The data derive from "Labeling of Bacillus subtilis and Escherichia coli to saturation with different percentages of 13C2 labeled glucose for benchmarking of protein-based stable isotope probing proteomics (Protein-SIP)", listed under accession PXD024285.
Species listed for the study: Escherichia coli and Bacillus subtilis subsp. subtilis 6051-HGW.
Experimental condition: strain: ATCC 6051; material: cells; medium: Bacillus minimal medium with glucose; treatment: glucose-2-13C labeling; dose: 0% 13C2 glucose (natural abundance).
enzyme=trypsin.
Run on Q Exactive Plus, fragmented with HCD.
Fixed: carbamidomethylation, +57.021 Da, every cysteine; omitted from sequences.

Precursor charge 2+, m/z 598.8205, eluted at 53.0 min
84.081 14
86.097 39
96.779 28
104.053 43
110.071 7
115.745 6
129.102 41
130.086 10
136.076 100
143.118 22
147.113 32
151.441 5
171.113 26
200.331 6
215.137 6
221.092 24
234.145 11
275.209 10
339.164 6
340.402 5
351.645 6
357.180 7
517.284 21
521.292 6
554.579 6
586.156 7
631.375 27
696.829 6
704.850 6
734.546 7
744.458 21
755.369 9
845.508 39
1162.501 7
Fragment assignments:
147.113 y_1 +K
275.209 y_2 +K
631.375 y_5 +NEL
744.458 y_6 +I
845.508 y_7 +T
517.284 y_9^2 +GM
221.092 b_2 +YG
129.102 y_1-18
130.086 y_1-17
215.137 internal-TI
84.081 Imm-K-17
86.097 Imm-L/I
104.053 Imm-M
136.076 Imm-Y
Potential peptides: {"YGMTINELKK": 0.99}
Mods: none; Backbone bonds with an ion: 7 of 9; Protein: Probable peptidoglycan endopeptidase LytE (lytE, P54421); Position in protein: 103-112; Protein's organism: Bacillus subtilis; Stretches of unproven order: N6-L8